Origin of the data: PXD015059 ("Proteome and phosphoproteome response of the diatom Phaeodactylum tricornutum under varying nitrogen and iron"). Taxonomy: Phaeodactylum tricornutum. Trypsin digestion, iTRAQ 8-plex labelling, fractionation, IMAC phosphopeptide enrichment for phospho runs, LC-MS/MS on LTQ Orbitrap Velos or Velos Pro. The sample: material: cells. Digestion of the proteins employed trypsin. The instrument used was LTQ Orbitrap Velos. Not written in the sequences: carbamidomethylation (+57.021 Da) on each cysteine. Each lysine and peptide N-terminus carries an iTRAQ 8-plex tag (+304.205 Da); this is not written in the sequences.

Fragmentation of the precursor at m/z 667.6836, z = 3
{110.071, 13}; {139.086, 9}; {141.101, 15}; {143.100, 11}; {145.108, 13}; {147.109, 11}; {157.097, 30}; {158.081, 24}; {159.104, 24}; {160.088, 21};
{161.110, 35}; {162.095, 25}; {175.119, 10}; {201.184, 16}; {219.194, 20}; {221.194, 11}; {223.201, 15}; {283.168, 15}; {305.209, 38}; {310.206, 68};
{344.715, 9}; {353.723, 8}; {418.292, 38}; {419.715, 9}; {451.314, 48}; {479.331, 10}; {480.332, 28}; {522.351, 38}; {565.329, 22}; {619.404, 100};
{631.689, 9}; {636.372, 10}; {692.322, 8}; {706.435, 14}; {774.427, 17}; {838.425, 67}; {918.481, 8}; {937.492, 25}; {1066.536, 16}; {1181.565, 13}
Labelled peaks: 451.314 -> y1 | 522.351 -> y2 | 619.404 -> y3 | 310.206 -> y3++ | 706.435 -> y4 | 353.723 -> y4++ | 418.292 -> b1 | 565.329 -> b2 | 636.372 -> b3 | 838.425 -> b5 | 937.492 -> b6 | 1066.536 -> b7 | 1181.565 -> b8 | 344.715 -> y4-H2O++ | 918.481 -> y6-NH3 | 774.427 -> b5-CH4SO | 305.209 -> cleaved tag
Hits:
1. IM(+15.99)ASDVEDNSPAK | 0.99
Mods: oxidation on M2; Calculated mass: 2000.0346 Da; Error: -2.8 ppm; Backbone bonds with an ion: 11 of 12; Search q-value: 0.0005; Measured neutral mass: 2000.029 Da